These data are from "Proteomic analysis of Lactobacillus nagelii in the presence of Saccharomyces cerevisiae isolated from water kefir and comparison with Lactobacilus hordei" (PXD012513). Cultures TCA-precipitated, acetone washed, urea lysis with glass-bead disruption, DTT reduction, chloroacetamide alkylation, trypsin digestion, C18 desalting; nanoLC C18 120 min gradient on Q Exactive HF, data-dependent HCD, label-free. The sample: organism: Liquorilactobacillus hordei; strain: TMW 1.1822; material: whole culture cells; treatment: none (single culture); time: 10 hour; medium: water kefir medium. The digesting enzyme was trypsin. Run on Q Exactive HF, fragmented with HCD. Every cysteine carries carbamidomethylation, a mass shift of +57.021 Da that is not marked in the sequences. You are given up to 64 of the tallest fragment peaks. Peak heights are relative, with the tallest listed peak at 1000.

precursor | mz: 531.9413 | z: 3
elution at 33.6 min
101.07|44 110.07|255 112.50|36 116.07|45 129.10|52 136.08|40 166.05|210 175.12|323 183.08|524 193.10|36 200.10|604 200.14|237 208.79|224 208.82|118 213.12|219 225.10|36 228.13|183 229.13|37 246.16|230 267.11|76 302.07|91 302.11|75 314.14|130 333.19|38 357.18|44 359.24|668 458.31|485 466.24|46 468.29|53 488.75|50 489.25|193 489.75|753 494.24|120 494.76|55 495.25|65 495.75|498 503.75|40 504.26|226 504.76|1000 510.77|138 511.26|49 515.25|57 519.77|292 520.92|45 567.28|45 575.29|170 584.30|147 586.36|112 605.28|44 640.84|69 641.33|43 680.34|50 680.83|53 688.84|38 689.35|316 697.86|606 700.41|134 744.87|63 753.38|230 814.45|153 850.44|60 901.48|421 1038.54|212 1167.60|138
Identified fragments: y1 = 175.12, y2 = 246.16, y3 = 359.24, y4 = 458.31, y5 = 586.36, y6 = 700.41, y7 = 814.45, y8 = 901.48, y9 = 1038.54, y9++ = 519.77, y10 = 1167.60, y10++ = 584.30, y11++ = 640.84, y12++ = 697.86, b2 = 200.10, b3 = 314.14, y2-NH3 = 229.13, y9-H2O++ = 510.77, y9-NH3++ = 511.26, y10-H2O++ = 575.29, y12-NH3++ = 689.35, y13-NH3++ = 753.38, b2-NH3 = 183.08, int. NL-CO = 200.14, int. HS = 225.10, int. NL = 228.13, int. EH = 267.11, int. NLE = 357.18, int. NLEH = 494.24, imm. Q = 101.07, imm. H = 110.07
Plausible peptides:
1. AQNLEHSNNQVLAR: confident, 99%
Mods: none
Chemical formula: C65H108N24O23
Monoisotopic mass: 1592.8019 Da
Matched intensity: 61%
Bond coverage: 12 of 13
Organism: Liquorilactobacillus hordei
Measured neutral mass: 1592.802 Da